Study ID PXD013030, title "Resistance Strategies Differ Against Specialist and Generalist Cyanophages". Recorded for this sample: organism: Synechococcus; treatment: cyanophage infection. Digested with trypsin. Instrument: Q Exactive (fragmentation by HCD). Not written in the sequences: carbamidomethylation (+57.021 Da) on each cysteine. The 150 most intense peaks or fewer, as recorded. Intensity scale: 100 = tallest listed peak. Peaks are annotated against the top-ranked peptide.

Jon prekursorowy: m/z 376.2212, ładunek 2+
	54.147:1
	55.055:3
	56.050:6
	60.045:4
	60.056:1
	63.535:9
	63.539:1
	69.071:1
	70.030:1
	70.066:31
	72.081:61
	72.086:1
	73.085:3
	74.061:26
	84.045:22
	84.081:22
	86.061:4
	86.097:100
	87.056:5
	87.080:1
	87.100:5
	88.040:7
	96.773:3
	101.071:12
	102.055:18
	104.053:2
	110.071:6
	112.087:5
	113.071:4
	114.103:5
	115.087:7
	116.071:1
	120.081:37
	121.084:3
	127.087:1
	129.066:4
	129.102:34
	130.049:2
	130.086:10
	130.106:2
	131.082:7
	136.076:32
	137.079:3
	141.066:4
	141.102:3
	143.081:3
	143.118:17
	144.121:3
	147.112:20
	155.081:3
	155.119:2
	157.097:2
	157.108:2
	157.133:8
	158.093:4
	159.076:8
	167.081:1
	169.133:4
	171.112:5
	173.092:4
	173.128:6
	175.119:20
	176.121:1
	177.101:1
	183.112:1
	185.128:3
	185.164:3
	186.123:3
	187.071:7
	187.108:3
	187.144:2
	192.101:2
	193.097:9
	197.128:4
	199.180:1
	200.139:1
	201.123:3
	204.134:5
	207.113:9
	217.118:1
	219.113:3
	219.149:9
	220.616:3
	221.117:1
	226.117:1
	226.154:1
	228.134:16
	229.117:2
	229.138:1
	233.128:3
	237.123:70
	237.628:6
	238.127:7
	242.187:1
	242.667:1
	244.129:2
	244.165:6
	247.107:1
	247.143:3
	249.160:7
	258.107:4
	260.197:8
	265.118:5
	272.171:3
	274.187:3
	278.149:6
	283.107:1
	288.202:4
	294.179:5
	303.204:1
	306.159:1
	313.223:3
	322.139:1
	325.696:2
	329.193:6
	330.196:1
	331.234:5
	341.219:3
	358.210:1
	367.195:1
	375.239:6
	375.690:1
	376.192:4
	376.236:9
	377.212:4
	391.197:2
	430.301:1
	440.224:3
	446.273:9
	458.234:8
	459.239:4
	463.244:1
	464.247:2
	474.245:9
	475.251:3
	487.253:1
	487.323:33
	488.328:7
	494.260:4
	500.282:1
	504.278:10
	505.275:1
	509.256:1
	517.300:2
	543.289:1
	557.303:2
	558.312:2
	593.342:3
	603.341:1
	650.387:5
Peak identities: y1 (147.112), y2 (260.197), y3 (331.234), y4 (430.301), y5 (487.323), y5²⁺ (244.165), y6 (650.387), y6²⁺ (325.696), b2 (265.118), b3 (322.139), y1-H2O (129.102), y1-NH3 (130.086), y2-H2O (242.187), y3-H2O (313.223), b2-H2O (247.107), a1 (74.061), a2 (237.123), internal-VA-CO (143.118), internal-GV (157.097), internal-AI-CO (157.133), internal-VA (171.112), internal-AI (185.128), internal-GVA (228.134), internal-GVAI (341.219), internal-YGVA (391.197), immonium V (72.081), immonium K-NH3 (84.081), immonium L/I (86.097), immonium Y (136.076), immonium V iso1 (73.085), immonium L/I iso1 (87.100), y1-H2O iso1 (130.106), immonium Y iso1 (137.079), internal-VA-CO iso1 (144.121), internal-GVA iso1 (229.138), a2 iso1 (238.127), y5 iso1 (488.328)
Candidates, best first:
* TYGVAIK: good, 95%
Formula: C35H58N8O10; Precursor mass error: +0.3 ppm; Order taken from the database: none